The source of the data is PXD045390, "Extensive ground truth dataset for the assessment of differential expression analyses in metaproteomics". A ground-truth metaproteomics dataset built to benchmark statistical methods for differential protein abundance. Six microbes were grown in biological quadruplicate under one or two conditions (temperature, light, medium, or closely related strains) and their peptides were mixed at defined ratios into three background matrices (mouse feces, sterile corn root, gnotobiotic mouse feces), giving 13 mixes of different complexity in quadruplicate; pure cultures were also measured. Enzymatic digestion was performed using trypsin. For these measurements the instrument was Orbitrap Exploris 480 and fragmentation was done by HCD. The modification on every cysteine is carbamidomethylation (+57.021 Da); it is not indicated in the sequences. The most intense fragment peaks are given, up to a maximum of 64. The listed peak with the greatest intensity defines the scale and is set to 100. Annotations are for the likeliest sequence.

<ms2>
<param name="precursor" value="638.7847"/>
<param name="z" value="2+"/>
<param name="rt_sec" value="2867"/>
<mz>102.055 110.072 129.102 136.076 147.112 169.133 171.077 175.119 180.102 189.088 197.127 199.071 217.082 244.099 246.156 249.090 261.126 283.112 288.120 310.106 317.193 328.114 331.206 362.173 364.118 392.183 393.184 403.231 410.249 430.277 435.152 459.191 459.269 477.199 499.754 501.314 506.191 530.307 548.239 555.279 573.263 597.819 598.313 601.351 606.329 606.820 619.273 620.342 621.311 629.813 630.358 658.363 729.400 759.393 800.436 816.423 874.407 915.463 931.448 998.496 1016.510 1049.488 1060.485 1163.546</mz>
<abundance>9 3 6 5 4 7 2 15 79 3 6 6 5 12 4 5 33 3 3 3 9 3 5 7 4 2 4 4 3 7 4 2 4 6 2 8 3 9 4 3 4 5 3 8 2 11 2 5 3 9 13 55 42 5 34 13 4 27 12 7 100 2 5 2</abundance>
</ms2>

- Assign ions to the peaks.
  175.12 y1, 246.16 y2, 317.19 y3, 430.28 y4, 501.31 y5, 630.36 y6, 759.39 y7, 816.42 y8, 931.45 y9, 1060.49 y10, 217.08 b2, 199.07 b2-H2O, 328.11 b3-H2O, 102.06 a1, 189.09 a2

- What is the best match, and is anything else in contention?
  1. ESEDGEEALAAR	99%
Likely co-fragmented peptide: LM(+15.99)TDAAGAAQGVR (2+), giving 261.13 b2, 362.17 b3, 459.27 y4, 477.20 b4, 530.31 y5, 548.24 b5, 619.27 b6, 658.36 y7, 729.40 y8, 800.44 y9, 915.46 y10, 1016.51 y11, 1163.55 y12